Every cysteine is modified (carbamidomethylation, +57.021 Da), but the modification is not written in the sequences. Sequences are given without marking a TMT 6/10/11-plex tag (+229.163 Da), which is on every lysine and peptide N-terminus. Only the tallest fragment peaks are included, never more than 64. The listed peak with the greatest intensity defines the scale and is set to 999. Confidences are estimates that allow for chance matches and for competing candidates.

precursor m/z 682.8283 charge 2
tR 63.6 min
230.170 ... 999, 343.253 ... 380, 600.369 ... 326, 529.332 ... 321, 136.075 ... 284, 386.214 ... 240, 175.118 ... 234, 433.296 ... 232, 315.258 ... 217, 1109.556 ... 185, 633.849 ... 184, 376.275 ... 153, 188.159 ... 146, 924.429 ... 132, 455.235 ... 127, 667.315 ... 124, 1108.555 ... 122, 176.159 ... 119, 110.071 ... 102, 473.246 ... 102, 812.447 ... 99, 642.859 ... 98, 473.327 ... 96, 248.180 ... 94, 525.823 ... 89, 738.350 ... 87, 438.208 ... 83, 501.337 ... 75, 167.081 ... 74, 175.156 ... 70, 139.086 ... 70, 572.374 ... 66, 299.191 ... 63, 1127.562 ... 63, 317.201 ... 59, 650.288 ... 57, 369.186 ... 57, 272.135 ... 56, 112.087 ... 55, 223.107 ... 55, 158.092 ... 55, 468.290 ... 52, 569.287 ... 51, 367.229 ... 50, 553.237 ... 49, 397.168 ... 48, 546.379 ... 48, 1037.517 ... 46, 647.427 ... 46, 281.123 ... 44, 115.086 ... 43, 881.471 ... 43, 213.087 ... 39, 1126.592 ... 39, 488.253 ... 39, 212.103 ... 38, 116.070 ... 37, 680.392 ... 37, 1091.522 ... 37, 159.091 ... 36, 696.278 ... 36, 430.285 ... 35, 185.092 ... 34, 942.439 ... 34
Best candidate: LWAPDS[+79.9663]PNR (prob. 90%)
Modified residues: phosphorylation on S6
Elemental formula: C55[13C]4H91N15[15N]O19P
Theoretical neutral mass: 1363.6489 Da
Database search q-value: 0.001
Source protein: Phospholipase A-2-activating protein (PLAA, Q9Y263)
Location: 45-53
Species: Homo sapiens
Measured neutral mass: 1363.642 Da
Marked peaks:
| m/z | ion |
|---|---|
| 175.12 | y1 |
| 386.21 | y3 |
| 343.25 | b1 |
| 529.33 | b2 |
| 600.37 | b3 |
| 812.45 | b5 |
| 158.09 | y1-NH3 |
| 272.14 | y2-NH3 |
| 369.19 | y3-NH3 |
| 455.24 | y4-H3PO4 |
| 667.32 | y6-H3PO4 |
| 738.35 | y7-H3PO4 |
| 924.43 | y8-H3PO4 |
| 881.47 | b6-H3PO4 |
| 315.26 | a1 |
| 501.34 | a2 |
| 572.37 | a3 |
| 112.09 | imm R-NH3 |
| 159.09 | imm W |
| 230.17 | intact tag |

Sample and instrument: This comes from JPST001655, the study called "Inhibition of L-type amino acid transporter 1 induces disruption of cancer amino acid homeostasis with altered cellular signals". The origin of the sample is Homo sapiens. Sample conditions: material: biliary tract cancer cells; strain: KKU-213; time: 30 min; extract: Fe(III)-IMAC phosphopeptide enrichment. Enzyme used for proteolysis: trypsin. MS instrument: Q Exactive.